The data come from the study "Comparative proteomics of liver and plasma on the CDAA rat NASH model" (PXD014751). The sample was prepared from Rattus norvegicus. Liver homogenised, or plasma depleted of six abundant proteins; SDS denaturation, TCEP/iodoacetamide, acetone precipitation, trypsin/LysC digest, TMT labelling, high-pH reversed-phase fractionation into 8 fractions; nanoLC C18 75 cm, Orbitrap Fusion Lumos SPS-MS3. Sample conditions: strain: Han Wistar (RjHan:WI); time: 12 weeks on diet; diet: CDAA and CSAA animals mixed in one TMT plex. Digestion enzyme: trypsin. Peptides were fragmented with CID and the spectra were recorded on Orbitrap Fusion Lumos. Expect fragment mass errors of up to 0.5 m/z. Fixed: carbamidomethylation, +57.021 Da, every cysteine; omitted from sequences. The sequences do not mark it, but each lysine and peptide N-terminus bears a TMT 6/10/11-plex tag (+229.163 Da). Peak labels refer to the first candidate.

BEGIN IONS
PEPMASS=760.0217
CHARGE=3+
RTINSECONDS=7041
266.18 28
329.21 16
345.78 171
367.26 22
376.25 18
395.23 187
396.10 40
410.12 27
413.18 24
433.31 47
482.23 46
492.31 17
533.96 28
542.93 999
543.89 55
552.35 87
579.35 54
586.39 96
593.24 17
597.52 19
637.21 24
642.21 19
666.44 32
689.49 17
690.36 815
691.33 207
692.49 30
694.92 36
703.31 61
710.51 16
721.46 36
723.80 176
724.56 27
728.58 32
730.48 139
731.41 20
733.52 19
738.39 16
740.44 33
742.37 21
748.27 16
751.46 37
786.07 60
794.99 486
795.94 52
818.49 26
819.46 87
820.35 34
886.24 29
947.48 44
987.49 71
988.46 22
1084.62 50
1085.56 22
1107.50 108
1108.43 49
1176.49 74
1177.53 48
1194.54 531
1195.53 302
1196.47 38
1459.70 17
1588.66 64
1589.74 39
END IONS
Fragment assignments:
| m/z | ion |
|---|---|
| 345.78 | y4++ |
| 376.25 | y1 |
| 433.31 | y2 |
| 533.96 | y8-H2O++ |
| 542.93 | y8++ |
| 586.39 | y9++ or b3-H2O |
| 666.44 | y10++ |
| 690.36 | y4 |
| 691.33 | y4 13C |
| 694.92 | b10++ |
| 703.31 | b4 |
| 721.46 | b11-H2O++ |
| 730.48 | b11++ |
| 794.99 | b12++ |
| 818.49 | b5 |
| 819.46 | y5 |
| 820.35 | y5 13C |
| 947.48 | b6 |
| 987.49 | y7 |
| 988.46 | y7 13C |
| 1084.62 | y8 |
| 1085.56 | y8 13C |
| 1107.50 | b7 |
| 1108.43 | b7 13C |
| 1176.49 | b8-H2O |
| 1177.53 | b8-H2O 13C |
| 1194.54 | b8 |
| 1195.53 | b8 13C |
| 1459.70 | b11 |
| 1588.66 | b12 |
| 1589.74 | b12 13C |
Assignment: CVDVDECSPPAEPCGK
How sure: secure, 99%
PTMs: only the fixed ones; Molecular formula: C88[13C]8H154N22[15N]2O33S3; Matched intensity: 78%; Backbone bonds with an ion: 11 of 15; Neutral mass: 2277.043 Da; Stretches of unproven order: C1-V4, P13-C14